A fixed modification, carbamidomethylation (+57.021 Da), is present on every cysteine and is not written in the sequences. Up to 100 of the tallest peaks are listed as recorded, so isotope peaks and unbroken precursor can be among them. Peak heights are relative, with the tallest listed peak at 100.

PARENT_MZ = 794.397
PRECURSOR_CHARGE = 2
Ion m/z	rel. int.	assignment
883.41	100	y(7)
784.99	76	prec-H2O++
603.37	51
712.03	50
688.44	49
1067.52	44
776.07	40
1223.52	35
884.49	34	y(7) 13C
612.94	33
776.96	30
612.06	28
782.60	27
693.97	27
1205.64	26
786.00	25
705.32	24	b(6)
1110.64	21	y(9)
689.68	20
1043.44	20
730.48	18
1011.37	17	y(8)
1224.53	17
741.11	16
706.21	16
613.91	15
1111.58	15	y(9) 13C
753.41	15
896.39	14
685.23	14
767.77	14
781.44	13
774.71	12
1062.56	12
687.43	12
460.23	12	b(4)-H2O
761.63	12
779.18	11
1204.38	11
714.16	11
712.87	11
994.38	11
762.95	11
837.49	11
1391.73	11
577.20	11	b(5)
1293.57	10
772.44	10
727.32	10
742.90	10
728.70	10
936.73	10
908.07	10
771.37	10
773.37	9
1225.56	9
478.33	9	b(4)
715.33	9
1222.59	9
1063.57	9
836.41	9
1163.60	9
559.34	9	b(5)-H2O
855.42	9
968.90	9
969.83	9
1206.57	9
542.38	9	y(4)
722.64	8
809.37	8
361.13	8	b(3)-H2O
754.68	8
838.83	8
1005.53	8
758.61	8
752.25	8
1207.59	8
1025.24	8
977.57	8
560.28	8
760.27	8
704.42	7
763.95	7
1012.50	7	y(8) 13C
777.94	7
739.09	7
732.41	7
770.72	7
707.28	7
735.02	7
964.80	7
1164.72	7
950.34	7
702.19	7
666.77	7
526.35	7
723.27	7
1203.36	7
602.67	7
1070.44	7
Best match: NYTVVQPPFFM[+15.9949]TK
Probability: 99%
Molecular formula: C75H110N16O20S; Matched intensity: 23%; Observed mass: 1586.779 Da

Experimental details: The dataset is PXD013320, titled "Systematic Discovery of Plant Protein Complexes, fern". The biological source of the sample is Ceratopteris richardii. Sample details: run type: fraction series; material: frond extract; extract: native extract, size exclusion chromatography. The proteins underwent trypsin digestion. Spectrometer: Orbitrap Fusion. Fragment m/z values are accurate only to about 0.5.